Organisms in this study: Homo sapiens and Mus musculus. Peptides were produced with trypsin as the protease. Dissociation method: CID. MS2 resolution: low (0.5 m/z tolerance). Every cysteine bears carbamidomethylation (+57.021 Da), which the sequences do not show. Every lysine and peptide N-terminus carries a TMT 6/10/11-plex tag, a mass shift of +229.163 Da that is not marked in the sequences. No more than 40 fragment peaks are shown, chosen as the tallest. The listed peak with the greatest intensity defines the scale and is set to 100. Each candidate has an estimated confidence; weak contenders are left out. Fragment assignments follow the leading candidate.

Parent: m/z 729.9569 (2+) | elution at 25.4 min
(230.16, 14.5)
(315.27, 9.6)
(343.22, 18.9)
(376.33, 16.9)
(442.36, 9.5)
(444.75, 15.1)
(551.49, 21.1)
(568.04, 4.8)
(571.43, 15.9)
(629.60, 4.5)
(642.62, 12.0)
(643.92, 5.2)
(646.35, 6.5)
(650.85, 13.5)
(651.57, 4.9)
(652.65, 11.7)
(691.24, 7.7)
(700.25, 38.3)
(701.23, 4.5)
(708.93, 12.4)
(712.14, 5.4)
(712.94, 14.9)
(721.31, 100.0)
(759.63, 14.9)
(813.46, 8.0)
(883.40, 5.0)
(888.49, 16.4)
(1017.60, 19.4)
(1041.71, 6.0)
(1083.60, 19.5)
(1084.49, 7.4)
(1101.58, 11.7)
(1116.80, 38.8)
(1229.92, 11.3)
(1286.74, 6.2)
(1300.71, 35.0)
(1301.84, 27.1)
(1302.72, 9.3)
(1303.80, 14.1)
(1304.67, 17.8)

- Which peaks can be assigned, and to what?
  * 376.33 = y1
* 646.35 = y3
* 759.63 = y4
* 888.49 = y5
* 444.75 = y5(2+)
* 1017.60 = y6
* 1116.80 = y7
* 343.22 = b1
* 442.36 = b2
* 571.43 = b3
* 700.25 = b4
* 813.46 = b5
* 1083.60 = b7
* 315.27 = a1
* 721.31 = parent-H2O(2+)
* 701.23 = b4 isotope
* 1084.49 = b7 isotope

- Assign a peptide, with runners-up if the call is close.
  1) IVEEINRK 0.99

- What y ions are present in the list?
  y1, y3, y4, y5, y6 and y7.

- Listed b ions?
  b1, b2, b3, b4, b5 and b7.